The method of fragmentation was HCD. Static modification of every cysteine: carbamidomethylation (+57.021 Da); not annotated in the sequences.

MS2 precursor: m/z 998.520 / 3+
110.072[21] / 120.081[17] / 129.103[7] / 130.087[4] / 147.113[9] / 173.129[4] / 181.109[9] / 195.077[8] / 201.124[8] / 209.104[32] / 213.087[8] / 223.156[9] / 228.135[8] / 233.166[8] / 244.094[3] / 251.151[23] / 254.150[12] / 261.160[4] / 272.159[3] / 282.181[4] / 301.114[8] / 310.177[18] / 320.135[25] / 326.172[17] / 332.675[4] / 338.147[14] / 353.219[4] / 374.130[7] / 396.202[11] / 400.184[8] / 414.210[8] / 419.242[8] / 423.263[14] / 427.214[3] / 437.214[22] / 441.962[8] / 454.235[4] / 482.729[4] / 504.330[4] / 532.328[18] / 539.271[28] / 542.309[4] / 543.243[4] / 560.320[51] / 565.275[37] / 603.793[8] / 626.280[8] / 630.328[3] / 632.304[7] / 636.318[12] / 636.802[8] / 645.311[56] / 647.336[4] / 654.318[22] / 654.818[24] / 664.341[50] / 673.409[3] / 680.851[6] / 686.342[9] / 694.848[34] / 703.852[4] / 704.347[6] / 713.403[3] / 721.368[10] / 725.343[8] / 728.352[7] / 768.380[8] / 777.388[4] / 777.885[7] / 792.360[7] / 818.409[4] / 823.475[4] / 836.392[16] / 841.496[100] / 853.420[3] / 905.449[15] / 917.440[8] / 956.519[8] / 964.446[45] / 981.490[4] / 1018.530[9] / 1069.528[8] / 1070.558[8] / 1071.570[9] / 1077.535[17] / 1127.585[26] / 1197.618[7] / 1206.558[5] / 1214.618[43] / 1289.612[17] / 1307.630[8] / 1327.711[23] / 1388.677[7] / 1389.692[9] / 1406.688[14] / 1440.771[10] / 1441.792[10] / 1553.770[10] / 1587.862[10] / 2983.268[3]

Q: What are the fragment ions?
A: 147.11 y1, 310.18 y2, 423.26 y3, 560.32 y4, 673.41 y5, 841.50 y7, 956.52 y8, 1070.56 y9, 1127.59 y10, 1214.62 y11, 1327.71 y12, 1440.77 y13, 1587.86 y14, 209.10 b2, 338.15 b3, 437.21 b4, 565.28 b5, 664.34 b6, 332.68 b6^2, 721.37 b7, 836.39 b8, 964.45 b9, 482.73 b9^2, 1077.54 b10, 539.27 b10^2, 603.79 b11^2, 1307.63 b12, 654.32 b12^2, 1406.69 b13, 703.85 b13^2, 1553.77 b14, 777.39 b14^2, 129.10 y1-H2O, 130.09 y1-NH3, 542.31 y4-H2O, 320.14 b3-H2O, 704.35 b7-NH3, 1289.61 b12-H2O, 645.31 b12-H2O^2, 1388.68 b13-H2O, 694.85 b13-H2O^2, 768.38 b14-H2O^2, 181.11 a2, 173.13 int(TV-CO), 201.12 int(TV), 213.09 int(DP), 223.16 int(IH-CO), 228.14 int(VQ), 233.17 int(FL-CO), 244.09 int(DQ), 251.15 int(IH), 261.16 int(FL), 282.18 int(PAI), 301.11 int(GDQ), 374.13 int(SGND), 400.18 int(QVGD), 419.24 int(PAIH), 532.33 int(PAIHL), 110.07 imm(H), 120.08 imm(F), 654.82 b12^2 M+1, 777.89 b14^2 M+1, 1071.57 y9 M+1, 1389.69 b13-H2O M+1

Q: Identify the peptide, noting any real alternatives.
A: HAEVQVGDQLETVFLLSGNDPAIHLYK - 99%